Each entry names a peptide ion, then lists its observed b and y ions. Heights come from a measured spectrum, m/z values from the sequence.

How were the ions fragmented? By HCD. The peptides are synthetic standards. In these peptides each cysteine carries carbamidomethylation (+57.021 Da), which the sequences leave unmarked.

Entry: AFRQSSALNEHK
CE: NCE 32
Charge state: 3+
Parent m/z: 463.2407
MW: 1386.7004
#MZ | RA | Annotation
147.11 | 150 | y1
219.11 | 40 | b2
252.14 | 50 | b4++
264.13 | 70 | y4++
284.17 | 619 | y2
295.66 | 60 | b5++
320.67 | 200 | y5++
339.17 | 40 | b6++
356.19 | 80 | y6++
374.69 | 20 | b7++
375.21 | 170 | b3
399.71 | 40 | y7++
413.21 | 190 | y3
431.23 | 20 | b8++
443.22 | 20 | y8++
503.27 | 200 | b4
527.26 | 999 | y4
585.30 | 270 | y10++
590.30 | 240 | b5
621.30 | 30 | b11++
640.34 | 819 | y5
658.84 | 290 | y11++
677.34 | 559 | b6
711.38 | 480 | y6
748.37 | 979 | b7
798.41 | 140 | y7
861.46 | 80 | b8
885.44 | 20 | y8
1104.54 | 50 | b10

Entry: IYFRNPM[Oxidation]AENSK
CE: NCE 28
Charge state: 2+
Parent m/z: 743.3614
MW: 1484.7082
#MZ | RA | Annotation
147.11 | 619 | y1
234.14 | 909 | y2
277.15 | 480 | b2
348.19 | 999 | y3
477.23 | 350 | y4
548.27 | 260 | y5
569.77 | 180 | b9++
580.32 | 430 | b4
605.29 | 509 | y10++
670.31 | 410 | b11++
686.82 | 500 | y11++
694.37 | 749 | b5
792.36 | 509 | y7
906.40 | 170 | y8
938.46 | 350 | b7
1009.49 | 500 | b8
1062.50 | 180 | y9
1209.57 | 260 | y10
1252.58 | 549 | b10
1339.61 | 280 | b11

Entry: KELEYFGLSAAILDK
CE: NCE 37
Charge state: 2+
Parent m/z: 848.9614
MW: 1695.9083
#MZ | RA | Annotation
147.11 | 500 | y1
258.14 | 371 | b2
262.14 | 999 | y2
371.23 | 243 | b3
375.22 | 885 | y3
488.31 | 442 | y4
490.76 | 14 | b8++
500.27 | 157 | b4
534.27 | 71 | b9++
559.34 | 314 | y5
630.38 | 214 | y6
663.33 | 143 | b5
717.41 | 300 | y7
810.40 | 185 | b6
830.50 | 86 | y8
867.42 | 185 | b7
887.52 | 385 | y9
980.51 | 143 | b8
1034.59 | 342 | y10
1067.54 | 86 | b9
1138.58 | 143 | b10
1197.65 | 200 | y11
1209.61 | 371 | b11
1322.70 | 114 | b12
1326.69 | 100 | y12
1439.78 | 71 | y13

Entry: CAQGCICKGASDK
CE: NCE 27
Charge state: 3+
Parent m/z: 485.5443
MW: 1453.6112
#MZ | RA | Annotation
147.11 | 112 | y1
232.08 | 337 | b2
262.14 | 50 | y2
303.17 | 50 | y6++
349.17 | 62 | y3
360.13 | 125 | b3
383.18 | 112 | y7++
417.16 | 25 | b4
420.21 | 25 | y4
439.72 | 87 | y8++
477.23 | 237 | y5
519.74 | 112 | y9++
548.25 | 999 | y10++
577.19 | 50 | b5
605.33 | 125 | y6
612.28 | 799 | y11++
647.80 | 412 | y12++
654.76 | 25 | b12++
690.27 | 25 | b6
765.36 | 175 | y7
878.44 | 75 | y8
1038.47 | 12 | y9
1095.49 | 50 | y10

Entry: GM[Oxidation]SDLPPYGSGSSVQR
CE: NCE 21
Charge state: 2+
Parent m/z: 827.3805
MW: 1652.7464
#MZ | RA | Annotation
407.12 | 50 | b4
520.21 | 500 | b5
567.78 | 999 | y11++
777.38 | 100 | y8
1037.50 | 150 | y10
1134.55 | 849 | y11

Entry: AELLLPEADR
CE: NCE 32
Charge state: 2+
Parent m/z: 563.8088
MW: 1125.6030
#MZ | RA | Annotation
175.12 | 120 | y1
201.09 | 370 | b2
294.14 | 60 | y5++
314.17 | 470 | b3
350.68 | 30 | y6++
361.18 | 60 | y3
427.26 | 180 | b4
490.23 | 20 | y4
540.34 | 20 | b5
587.28 | 999 | y5
700.36 | 380 | y6
813.45 | 250 | y7
926.53 | 130 | y8

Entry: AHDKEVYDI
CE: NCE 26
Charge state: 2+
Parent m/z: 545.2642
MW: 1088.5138
#MZ | RA | Annotation
132.10 | 120 | y1
209.10 | 390 | b2
247.13 | 370 | y2
324.13 | 60 | b3
340.67 | 40 | b6++
410.19 | 80 | y3
422.20 | 180 | b7++
452.23 | 30 | b4
479.72 | 999 | b8++
509.26 | 10 | y4
509.75 | 320 | y8++
581.27 | 80 | b5
680.34 | 290 | b6
766.40 | 40 | y6
843.40 | 350 | b7
881.43 | 340 | y7
958.43 | 240 | b8

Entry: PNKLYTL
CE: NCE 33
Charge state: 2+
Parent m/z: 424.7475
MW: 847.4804
#MZ | RA | Annotation
132.10 | 929 | y1
212.10 | 599 | b2
227.14 | 20 | b4++
233.15 | 999 | y2
308.68 | 50 | b5++
340.20 | 599 | b3
359.20 | 100 | b6++
396.21 | 110 | y3
453.28 | 749 | b4
616.35 | 270 | b5
637.39 | 220 | y5
717.39 | 180 | b6
751.43 | 390 | y6

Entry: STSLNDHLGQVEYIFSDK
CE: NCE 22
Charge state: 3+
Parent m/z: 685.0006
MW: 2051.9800
#MZ | RA | Annotation
189.09 | 280 | b2
276.12 | 20 | b3
349.17 | 30 | y3
386.70 | 10 | y6++
389.20 | 10 | b4
451.22 | 10 | y7++
496.24 | 80 | y4
500.75 | 30 | y8++
527.25 | 60 | b10++
576.79 | 50 | b11++
609.32 | 70 | y5
641.31 | 70 | b12++
718.36 | 20 | y12++
722.84 | 20 | b13++
772.39 | 150 | y6
775.88 | 40 | y13++
779.38 | 20 | b14++
832.90 | 200 | y14++
889.44 | 160 | y15++
901.43 | 160 | y7
925.44 | 30 | b9
932.96 | 999 | y16++
983.48 | 20 | y17++
1000.50 | 70 | y8
1053.50 | 50 | b10
1152.56 | 20 | b11
1185.58 | 30 | y10
1281.61 | 10 | b12

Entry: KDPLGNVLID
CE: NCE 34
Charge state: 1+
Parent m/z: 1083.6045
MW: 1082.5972
#MZ | RA | Annotation
244.13 | 539 | b2
247.13 | 130 | y2
341.18 | 60 | b3
360.21 | 60 | y3
454.27 | 470 | b4
511.29 | 290 | b5
625.33 | 280 | b6
724.40 | 999 | b7
837.48 | 899 | b8
840.48 | 440 | y8
950.57 | 519 | b9